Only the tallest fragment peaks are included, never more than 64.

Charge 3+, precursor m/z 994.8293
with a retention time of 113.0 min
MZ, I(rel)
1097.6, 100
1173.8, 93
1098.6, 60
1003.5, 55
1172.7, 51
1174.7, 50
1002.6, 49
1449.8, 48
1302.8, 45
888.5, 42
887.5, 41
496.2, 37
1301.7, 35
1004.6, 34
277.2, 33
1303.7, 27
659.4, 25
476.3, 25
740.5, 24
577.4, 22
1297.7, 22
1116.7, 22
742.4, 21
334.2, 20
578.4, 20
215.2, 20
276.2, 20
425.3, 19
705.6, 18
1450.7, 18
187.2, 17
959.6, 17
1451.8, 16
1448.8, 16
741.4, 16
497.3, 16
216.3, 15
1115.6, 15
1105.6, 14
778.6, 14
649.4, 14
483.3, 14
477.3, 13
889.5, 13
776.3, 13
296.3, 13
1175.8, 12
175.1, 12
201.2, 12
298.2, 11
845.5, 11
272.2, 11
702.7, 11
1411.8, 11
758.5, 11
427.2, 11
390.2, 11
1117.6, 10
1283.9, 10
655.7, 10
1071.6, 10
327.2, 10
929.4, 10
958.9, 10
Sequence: TLSSSTQASLEIDSLFEGIDFYTSITR via the M+1 peak, good
Modified residues: none | Monoisotopic mass: 2980.4553 Da | Explained intensity: 42% | Order taken from the database: T1-L2, S3-Q7, S9-L10, I12-L15, T23-I25
Assigned peaks: 175.1 (y1) | 276.2 (y2) | 577.4 (y5) | 740.5 (y6) | 887.5 (y7) | 1002.6 (y8) | 1115.6 (y9) | 1172.7 (y10) | 1301.7 (y11) | 1448.8 (y12) | 1003.5 (y17^2) | 215.2 (b2) | 705.6 (b7) | 776.3 (b8) | 1105.6 (b11) | 1097.6 (y9-H2O) | 845.5 (b9-H2O) | 959.6 (b10-NH3) | 187.2 (a2) | 476.3 (b5 or y4) | 758.5 (b15-H2O^2 or b8-H2O) | 1098.6 (y9-H2O+i)

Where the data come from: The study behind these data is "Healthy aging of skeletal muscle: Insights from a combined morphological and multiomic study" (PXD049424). This sample is of Homo sapiens origin. Conditions of this sample: material: skeletal muscle biopsy; clinical group: healthy (no neuromuscular disorder); extract: whole tissue protein lysate, tryptic digest. Protease for the digest: trypsin. Acquisition: HCD on Orbitrap Fusion Lumos. Fragment masses are of low resolution, good to about 0.5 m/z.